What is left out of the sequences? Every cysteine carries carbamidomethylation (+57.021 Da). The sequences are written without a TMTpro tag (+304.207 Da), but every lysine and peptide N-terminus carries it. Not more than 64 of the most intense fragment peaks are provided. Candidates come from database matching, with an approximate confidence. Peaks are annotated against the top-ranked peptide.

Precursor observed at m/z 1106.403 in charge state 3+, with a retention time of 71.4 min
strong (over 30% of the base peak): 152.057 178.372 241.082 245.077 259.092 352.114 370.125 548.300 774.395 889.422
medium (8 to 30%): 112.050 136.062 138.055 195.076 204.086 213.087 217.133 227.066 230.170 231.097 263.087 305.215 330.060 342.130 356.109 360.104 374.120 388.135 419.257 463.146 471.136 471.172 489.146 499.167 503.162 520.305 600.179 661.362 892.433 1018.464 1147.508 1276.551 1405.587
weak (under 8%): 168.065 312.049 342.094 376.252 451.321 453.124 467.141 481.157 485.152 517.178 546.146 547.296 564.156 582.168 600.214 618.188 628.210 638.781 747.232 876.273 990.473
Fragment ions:
263.087,y2 +ED
419.257,b1 +N
548.300,b2 +E
774.395,b4 +PE
889.422,b5 +D
1018.464,b6 +E
1147.508,b7 +E
1276.551,b8 +E
1405.587,b9 +E
245.077,y2-H2O
374.120,y3-H2O
503.162,y4-H2O
876.273,y7-H2O
520.305,a2
990.473,a6
342.094,int EDD-H2O
342.130,int PED
360.104,int EDD
370.125,int EEE-H2O
388.135,int EEE
471.172,int EPED
489.146,int EEDD
517.178,int EEEE
600.214,int PEDEE
305.215,intact tag
ID: NEPEDEEEEEEEEEEEDDEEEEED
ID confidence: 90%
Modified residues: only the fixed ones
Formula: C123[13C]7H186N26[15N]2O73
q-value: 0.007
Protein's organism: Mus musculus
Cleavage: one end was not made by the enzyme
Stretches of unproven order: P3-E4, E10-E22, E23-D24

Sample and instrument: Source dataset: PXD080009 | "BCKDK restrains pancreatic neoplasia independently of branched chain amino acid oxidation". The sample was taken from Mus musculus. Protein digestion was performed with trypsin. Spectra were recorded on Orbitrap Fusion Lumos using HCD fragmentation.